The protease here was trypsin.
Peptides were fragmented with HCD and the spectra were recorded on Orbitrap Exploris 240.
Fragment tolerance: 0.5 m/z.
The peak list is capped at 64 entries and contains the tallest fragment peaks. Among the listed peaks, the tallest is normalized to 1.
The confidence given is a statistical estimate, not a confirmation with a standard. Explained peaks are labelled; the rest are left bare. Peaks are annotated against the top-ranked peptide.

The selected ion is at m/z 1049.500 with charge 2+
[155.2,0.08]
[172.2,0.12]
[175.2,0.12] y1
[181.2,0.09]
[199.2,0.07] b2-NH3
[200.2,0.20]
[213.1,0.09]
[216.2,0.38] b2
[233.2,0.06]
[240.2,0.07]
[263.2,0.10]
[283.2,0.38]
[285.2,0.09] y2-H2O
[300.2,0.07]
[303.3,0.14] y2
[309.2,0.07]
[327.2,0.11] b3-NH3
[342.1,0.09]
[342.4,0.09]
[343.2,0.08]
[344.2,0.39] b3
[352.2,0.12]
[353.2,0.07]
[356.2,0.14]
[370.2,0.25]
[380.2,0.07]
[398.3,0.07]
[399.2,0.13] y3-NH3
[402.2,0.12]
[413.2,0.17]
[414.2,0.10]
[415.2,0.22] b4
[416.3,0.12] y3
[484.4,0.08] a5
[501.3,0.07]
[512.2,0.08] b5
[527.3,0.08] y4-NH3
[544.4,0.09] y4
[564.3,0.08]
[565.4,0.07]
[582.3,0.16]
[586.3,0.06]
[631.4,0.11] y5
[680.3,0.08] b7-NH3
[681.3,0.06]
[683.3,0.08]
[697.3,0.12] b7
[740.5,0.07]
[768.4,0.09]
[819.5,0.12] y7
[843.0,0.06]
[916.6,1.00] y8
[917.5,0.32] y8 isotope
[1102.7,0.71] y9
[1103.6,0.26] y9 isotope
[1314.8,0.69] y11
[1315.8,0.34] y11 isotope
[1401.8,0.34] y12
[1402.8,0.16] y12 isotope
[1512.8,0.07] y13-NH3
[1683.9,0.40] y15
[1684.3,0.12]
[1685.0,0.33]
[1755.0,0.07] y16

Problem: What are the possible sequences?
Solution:
  SQQAPGQSPDWPSTSQIQR - 99%

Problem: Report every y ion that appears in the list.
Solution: y1, y2, y3, y4, y5, y7, y8, y9, y11, y12, y15 and y16.

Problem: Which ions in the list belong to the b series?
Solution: b2, b3, b4, b5 and b7.

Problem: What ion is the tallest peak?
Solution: m/z 916.6 = y8; the last 8 residues (PSTSQIQR), charge 1+.

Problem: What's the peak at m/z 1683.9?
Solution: For m/z 1683.9, the assignment is y15: the last 15 residues (PGQSPDWPSTSQIQR), charge 1+.